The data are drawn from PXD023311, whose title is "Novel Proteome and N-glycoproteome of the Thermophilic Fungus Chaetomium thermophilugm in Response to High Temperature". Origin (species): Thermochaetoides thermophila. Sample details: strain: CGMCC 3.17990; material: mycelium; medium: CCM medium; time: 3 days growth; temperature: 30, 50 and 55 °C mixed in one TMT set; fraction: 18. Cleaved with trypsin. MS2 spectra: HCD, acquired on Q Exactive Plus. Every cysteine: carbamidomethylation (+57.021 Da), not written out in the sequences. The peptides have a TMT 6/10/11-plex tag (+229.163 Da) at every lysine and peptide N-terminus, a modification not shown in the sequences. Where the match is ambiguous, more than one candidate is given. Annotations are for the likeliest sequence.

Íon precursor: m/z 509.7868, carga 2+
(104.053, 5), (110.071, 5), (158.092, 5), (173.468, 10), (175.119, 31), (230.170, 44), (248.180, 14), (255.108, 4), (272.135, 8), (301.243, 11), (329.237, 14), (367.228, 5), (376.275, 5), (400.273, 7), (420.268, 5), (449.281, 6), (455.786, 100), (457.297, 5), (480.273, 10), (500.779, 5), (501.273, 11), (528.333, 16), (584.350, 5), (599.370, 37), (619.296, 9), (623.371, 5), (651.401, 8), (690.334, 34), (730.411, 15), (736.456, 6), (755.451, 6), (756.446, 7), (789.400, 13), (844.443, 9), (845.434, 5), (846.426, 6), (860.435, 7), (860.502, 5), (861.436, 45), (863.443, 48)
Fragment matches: y1+ +R = 175.119 | y6+ = 619.296 | y7+ +A = 690.334 | b1+ +V = 329.237 | b2+ +A = 400.273 | b3+ +G = 457.297 | b4+ +A = 528.333 | b5+ +A = 599.370 | b6+ +M = 730.411 | y1-NH3+ = 158.092 | y2-NH3+ = 272.135 | a1+ = 301.243 | p-H2O++ = 500.779 | p-NH3++ = 501.273 | Imm-M = 104.053 | tag ion = 230.170
Suggested sequence: VAGAAMNR (prob. 99%)
Formula: C39[13C]4H76N13[15N]O12S | Precursor mass error: -0.2 ppm | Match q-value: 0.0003 | From protein: Ribosomal protein L19 (CTHT_0047080, G0S9T3) | Precursor neutral mass: 1017.559 Da | Residues whose order the peaks leave open: none